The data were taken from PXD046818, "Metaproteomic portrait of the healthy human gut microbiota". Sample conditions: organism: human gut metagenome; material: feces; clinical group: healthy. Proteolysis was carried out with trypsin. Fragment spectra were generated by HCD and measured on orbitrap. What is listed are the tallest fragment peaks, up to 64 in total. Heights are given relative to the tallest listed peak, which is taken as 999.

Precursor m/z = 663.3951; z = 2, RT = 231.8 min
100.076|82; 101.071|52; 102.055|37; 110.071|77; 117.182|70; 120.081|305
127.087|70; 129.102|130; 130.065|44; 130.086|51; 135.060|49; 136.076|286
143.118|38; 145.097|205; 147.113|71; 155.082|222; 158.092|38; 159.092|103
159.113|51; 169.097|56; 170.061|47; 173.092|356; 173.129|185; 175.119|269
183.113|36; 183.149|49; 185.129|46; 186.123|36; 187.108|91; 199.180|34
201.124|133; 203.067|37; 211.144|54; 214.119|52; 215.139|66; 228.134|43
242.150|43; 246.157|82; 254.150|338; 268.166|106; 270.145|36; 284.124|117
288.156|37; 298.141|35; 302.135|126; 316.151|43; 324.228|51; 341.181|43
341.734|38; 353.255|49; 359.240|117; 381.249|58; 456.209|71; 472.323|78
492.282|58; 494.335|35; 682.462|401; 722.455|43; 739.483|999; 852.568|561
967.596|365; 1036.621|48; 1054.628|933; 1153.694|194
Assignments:
175.119 → y1 +R
246.157 → y2 +A
359.240 → y3 +L
472.323 → y4 +L
682.462 → y6 +PL
341.734 → y6++
739.483 → y7 +G
852.568 → y8 +L
967.596 → y9 +D
1054.628 → y10 +S
1153.694 → y11 +V
173.092 → b2 +AT
158.092 → y1-NH3
722.455 → y7-NH3
1036.621 → y10-H2O
155.082 → b2-H2O
254.150 → b3-H2O
341.181 → b4-H2O
456.209 → b5-H2O
145.097 → a2
159.113 → int VS-CO
169.097 → int VS-H2O
173.129 → int TV-CO
183.113 → int TV-H2O
183.149 → int PL-CO
185.129 → int LA
187.108 → int VS
201.124 → int TV
203.067 → int SD
211.144 → int PL
268.166 → int LGP
270.145 → int TVS-H2O
284.124 → int VSD-H2O
288.156 → int TVS
298.141 → int SDL-H2O
302.135 → int VSD
316.151 → int SDL
324.228 → int PLL
381.249 → int LGPL
Peptide matches:
1. ATVSDLGPLLLAR - very high
Mods: none; Calculated monoisotopic mass: 1324.7715 Da; Precursor error: +3.2 ppm; Matched intensity: 78%; Backbone bonds with an ion: 10 of 12; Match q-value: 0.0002; Precursor neutral mass: 1324.776 Da; Order not fixed by the main ion series: A1-T2, P8-L9